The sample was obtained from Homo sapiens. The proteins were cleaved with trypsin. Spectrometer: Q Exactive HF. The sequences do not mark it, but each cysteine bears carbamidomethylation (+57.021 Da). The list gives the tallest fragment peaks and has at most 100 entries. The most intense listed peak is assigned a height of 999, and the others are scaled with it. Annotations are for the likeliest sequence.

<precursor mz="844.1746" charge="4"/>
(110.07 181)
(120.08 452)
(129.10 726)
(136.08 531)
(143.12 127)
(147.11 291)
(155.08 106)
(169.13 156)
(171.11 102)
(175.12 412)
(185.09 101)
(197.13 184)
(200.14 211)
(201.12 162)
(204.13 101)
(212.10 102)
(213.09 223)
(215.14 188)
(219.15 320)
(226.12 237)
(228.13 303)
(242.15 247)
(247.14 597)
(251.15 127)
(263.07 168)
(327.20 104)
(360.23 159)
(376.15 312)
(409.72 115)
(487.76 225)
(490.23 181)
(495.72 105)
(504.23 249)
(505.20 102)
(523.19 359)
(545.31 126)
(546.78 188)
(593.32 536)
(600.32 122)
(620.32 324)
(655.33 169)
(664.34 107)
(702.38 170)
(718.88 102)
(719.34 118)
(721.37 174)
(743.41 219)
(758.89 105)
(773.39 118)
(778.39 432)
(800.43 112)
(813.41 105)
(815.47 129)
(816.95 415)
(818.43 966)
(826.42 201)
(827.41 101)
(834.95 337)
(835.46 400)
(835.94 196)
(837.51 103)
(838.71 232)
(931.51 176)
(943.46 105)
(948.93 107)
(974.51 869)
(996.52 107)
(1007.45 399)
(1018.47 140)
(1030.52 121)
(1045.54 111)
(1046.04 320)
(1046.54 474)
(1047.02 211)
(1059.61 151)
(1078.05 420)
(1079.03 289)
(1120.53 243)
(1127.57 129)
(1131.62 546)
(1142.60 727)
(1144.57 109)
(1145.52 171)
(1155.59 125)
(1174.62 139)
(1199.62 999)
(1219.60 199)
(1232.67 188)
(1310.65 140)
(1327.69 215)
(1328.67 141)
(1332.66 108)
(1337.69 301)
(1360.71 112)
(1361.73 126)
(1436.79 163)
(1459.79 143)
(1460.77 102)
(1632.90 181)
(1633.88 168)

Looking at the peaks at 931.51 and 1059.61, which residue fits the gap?
The spacing of 128.10 matches lysine (K), whose residue mass is 128.09.

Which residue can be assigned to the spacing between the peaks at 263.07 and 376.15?
The gap equals 113.08 and corresponds to leucine or isoleucine (L/I), which has a residue mass of 113.08.

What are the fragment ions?
175.12	y1
593.32	y5
721.37	y6
818.43	y7
409.72	y7++
931.51	y8
1059.61	y9
1174.62	y10
1337.69	y11
1436.79	y12
718.88	y12++
1632.90	y14
816.95	y14++
1078.05	y18++
1127.57	y19++
263.07	b2
376.15	b3
505.20	b4
1007.45	b8
504.23	b8++
1120.53	b9
1219.60	b10
800.43	y7-H2O
1046.04	y18-CH4SO++
495.72	b8-NH3++
523.19	internal PDYM(ox)
110.07	imm(H)
136.08	imm(Y)
1046.54	y18-CH4SO++ isotope

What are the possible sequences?
M(ox)DLEKPNYIVPDYM(ox)PVVYDKLPQPPSHR
Confidence: 0.99

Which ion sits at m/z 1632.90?
Assignment for m/z 1632.90: y14, i.e. the last 14 residues (PVVYDKLPQPPSHR), charge 1+.

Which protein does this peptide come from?
Cytoplasmic dynein 1 heavy chain 1 (DYNC1H1, Q14204), residues 3113 to 3140.

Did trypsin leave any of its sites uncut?
1: after K20.